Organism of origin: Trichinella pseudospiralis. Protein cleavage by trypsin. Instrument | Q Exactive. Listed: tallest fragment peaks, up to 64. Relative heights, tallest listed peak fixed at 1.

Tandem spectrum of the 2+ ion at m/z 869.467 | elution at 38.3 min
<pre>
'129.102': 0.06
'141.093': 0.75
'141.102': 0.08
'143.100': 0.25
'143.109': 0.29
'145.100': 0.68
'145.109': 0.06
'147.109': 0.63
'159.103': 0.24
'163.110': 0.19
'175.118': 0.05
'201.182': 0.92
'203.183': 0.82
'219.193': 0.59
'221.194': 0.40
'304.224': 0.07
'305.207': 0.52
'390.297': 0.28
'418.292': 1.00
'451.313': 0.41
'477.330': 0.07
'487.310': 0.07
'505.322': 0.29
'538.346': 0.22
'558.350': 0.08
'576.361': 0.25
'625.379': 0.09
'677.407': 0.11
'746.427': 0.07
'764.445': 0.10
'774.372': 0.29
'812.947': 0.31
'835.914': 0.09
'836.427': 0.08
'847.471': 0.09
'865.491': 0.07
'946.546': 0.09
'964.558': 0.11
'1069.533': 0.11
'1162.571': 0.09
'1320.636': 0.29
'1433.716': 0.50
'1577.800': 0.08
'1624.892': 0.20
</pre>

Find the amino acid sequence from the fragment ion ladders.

The precursor at m/z 869.467, charge 2+, has a neutral mass of 1736.919 Da.

With water plus a proton (19.018) as the starting point, the y ladder from the C-terminus reads:
y1 451.313: +432.295 = K(+304.21)
y2 538.346: +87.033 = S
y3 625.379: +87.033 = S
y4 774.372: +148.993 = C(+45.99)
y? 1162.571: +388.199 = an open gap
y? 1320.636: +158.065 = a mass that would fit A + S, or G + T
Step from the final y ion to the whole peptide (MH+): 417.29 = L/I with the terminal +304.21

From the N-terminus, the b series, with one proton (1.007) as its origin:
b1 418.292: +417.285 = L/I with the terminal +304.21
b2 505.322: +87.030 = S
b3 576.361: +71.039 = A
b4 677.407: +101.046 = T
b5 764.445: +87.038 = S
b6 865.491: +101.046 = T
b7 964.558: +99.067 = V

The matched peptide reads [iTRAQ8plex]-ISATSTVC[Methylthio]SSK[iTRAQ8plex] and has a calculated mass of 1736.926 Da. The ladders do not distinguish L from I.

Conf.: 99%
Peak labels: 305.207 = cleaved tag | 390.297 = a(1) | 418.292 = b(1) | 451.313 = y(1) | 477.330 = a(2) | 487.310 = b(2)-H2O | 505.322 = b(2) | 538.346 = y(2) | 558.350 = b(3)-H2O | 576.361 = b(3) | 625.379 = y(3) | 677.407 = b(4) | 746.427 = b(5)-H2O | 764.445 = b(5) | 774.372 = y(4) | 847.471 = b(6)-H2O | 865.491 = b(6) | 946.546 = b(7)-H2O | 964.558 = b(7) | 1162.571 = y(8) | 1320.636 = y(10)